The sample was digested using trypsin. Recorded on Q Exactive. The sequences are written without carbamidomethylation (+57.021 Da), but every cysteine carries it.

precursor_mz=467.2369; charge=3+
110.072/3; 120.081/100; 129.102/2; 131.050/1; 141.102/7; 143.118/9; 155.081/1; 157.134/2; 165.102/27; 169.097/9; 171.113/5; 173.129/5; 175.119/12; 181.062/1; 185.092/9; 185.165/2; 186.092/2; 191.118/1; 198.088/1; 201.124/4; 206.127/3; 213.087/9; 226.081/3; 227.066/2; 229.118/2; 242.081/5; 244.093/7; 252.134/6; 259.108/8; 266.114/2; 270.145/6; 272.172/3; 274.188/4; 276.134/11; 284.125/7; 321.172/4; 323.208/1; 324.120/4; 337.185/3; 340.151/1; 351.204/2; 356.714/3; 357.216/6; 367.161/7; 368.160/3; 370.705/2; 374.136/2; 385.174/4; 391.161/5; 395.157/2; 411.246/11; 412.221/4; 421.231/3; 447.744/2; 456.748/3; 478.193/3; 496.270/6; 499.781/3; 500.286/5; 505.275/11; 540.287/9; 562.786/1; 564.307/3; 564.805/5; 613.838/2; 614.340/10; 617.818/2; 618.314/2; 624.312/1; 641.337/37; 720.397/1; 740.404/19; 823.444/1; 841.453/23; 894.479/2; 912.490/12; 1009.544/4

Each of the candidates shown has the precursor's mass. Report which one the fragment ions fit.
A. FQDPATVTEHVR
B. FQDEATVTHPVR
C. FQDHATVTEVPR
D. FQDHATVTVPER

FQDPATVTEHVR, candidate A. Per candidate, the matched b and y ions number 18 for A, 7 for B, 8 for C and 7 for D.

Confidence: 0.99
Assignments:
175.119: y1
274.188: y2
411.246: y3
206.127: y3++
540.287: y4
641.337: y5
321.172: y5++
740.404: y6
370.705: y6++
841.453: y7
421.231: y7++
912.490: y8
456.748: y8++
1009.544: y9
505.275: y9++
337.185: y9+++
562.786: y10++
276.134: b2
391.161: b3
624.312: y5-NH3
823.444: y7-H2O
412.221: y7-H2O++
894.479: y8-H2O
447.744: y8-H2O++
496.270: y9-H2O++
617.818: y11-H2O++
259.108: b2-NH3
374.136: b3-NH3
141.102: internal PA-CO
169.097: internal PA
173.129: internal TV-CO
185.092: internal DP-CO
201.124: internal TV
213.087: internal DP
244.093: internal QD
252.134: internal PAT-H2O
270.145: internal PAT
284.125: internal DPA
385.174: internal DPAT
110.072: H immonium
120.081: F immonium
618.314: y11-H2O++ M+1